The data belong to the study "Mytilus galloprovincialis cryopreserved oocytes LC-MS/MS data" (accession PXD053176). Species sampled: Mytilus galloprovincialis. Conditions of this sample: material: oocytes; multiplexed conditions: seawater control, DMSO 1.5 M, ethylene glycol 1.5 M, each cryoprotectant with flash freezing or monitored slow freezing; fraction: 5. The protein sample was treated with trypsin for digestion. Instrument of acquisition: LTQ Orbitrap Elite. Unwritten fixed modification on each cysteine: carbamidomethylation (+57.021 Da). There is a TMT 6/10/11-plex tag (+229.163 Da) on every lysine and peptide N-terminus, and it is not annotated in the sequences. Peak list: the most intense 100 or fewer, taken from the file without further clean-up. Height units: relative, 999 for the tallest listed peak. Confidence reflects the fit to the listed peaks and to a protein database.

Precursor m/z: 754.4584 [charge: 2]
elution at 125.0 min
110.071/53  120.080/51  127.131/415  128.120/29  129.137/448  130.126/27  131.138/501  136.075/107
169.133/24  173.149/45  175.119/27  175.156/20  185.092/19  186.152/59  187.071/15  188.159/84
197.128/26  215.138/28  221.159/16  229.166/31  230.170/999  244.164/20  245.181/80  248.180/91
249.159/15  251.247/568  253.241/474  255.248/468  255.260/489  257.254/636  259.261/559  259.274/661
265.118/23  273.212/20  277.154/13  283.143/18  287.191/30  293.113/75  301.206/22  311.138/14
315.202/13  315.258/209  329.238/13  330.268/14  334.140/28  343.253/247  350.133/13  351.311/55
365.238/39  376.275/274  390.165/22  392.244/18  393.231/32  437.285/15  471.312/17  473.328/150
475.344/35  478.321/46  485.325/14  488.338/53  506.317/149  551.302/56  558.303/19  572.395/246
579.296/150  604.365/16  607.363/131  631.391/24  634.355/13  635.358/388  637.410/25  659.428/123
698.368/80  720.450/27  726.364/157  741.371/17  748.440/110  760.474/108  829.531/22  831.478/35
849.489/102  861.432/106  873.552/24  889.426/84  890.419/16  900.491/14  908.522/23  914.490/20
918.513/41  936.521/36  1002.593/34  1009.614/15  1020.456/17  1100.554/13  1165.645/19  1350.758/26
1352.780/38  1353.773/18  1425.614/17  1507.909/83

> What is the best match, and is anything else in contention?
LYEITSPVK, 0.99

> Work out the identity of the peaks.
127.131 is reporter ion | 129.137 is reporter ion | 131.138 is reporter ion | 136.075 is imm. Y | 230.170 is whole tag | 315.258 is a1 | 343.253 is b1 | 376.275 is y1 | 437.285 is y6++ | 475.344 is y2 | 478.321 is a2 | 506.317 is b2 | 572.395 is y3 | 607.363 is a3 | 635.358 is b3 | 659.428 is y4 | 720.450 is a4 | 748.440 is b4 | 760.474 is y5 | 831.478 is b5-H2O | 849.489 is b5 | 873.552 is y6 | 908.522 is a6 | 918.513 is b6-H2O | 936.521 is b6 | 1002.593 is y7 | 1507.909 is precursor

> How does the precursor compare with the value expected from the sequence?
A theoretical m/z of 754.4604 puts the error at -2.7 ppm.

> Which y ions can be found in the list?
y1, y2, y3, y4, y5, y6 and y7.

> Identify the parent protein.
Uncharacterized protein (MGAL_10B021952, A0A8B6G8U4), residues 135 to 143.